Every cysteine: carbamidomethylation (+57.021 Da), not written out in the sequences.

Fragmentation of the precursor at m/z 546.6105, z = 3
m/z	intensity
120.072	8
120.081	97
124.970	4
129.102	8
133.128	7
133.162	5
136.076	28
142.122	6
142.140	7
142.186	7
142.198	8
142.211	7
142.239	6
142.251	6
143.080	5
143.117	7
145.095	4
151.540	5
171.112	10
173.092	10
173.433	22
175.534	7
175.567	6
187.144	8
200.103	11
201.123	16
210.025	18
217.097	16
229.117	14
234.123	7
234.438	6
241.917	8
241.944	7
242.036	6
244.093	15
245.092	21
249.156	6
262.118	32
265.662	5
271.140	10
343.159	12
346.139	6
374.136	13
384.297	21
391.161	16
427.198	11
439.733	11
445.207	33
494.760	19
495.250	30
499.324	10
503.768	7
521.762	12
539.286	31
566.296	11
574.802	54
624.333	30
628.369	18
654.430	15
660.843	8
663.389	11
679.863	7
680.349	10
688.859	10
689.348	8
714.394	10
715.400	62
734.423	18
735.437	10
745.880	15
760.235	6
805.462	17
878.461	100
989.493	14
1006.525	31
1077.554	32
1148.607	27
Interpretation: FNEVAAQYSEDK[Label:2H(4)]AR[Label:13C(6)]
Estimated probability: 0.99
Next best: none
Chemical formula: C64[13C]6H102[2H]4N20O25 | Calculated mass: 1636.8090 Da | Explained intensity: 70% | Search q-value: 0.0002 | Organism: Homo sapiens | Precursor neutral mass: 1636.810 Da
Explained peaks: 120.081 [Imm-F], 136.076 [Imm-Y], 143.080 [int AA], 143.117 [int VA-CO], 171.112 [int VA], 200.103 [int AQ], 201.123 [int EV-CO], 229.117 [int EV], 234.123 [a2], 244.093 [int NE], 245.092 [b2-NH3], 262.118 [b2], 271.140 [int AAQ], 343.159 [int NEV], 374.136 [b3-NH3], 384.297 [y3], 391.161 [b3], 439.733 [y7^2], 494.760 [y8-H2O^2], 495.250 [y8-NH3^2], 499.324 [y4], 503.768 [y8^2], 539.286 [y9^2], 566.296 [y10-NH3^2], 574.802 [y10^2], 624.333 [y11^2], 628.369 [y5], 679.863 [y12-H2O^2], 680.349 [y12-NH3^2], 688.859 [y12^2], 715.400 [y6], 745.880 [y13^2], 878.461 [y7], 989.493 [y8-NH3], 1006.525 [y8], 1077.554 [y9], 1148.607 [y10]

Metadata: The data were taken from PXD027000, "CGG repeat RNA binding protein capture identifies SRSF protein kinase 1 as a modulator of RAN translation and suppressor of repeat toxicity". Organism: Homo sapiens. Experimental condition: strain: HEK293T; material: cells; extract: FLAG pull-down of PP7-tagged RNA. Proteins were proteolysed with trypsin. Peptides were fragmented with HCD and the spectra were recorded on Orbitrap Fusion.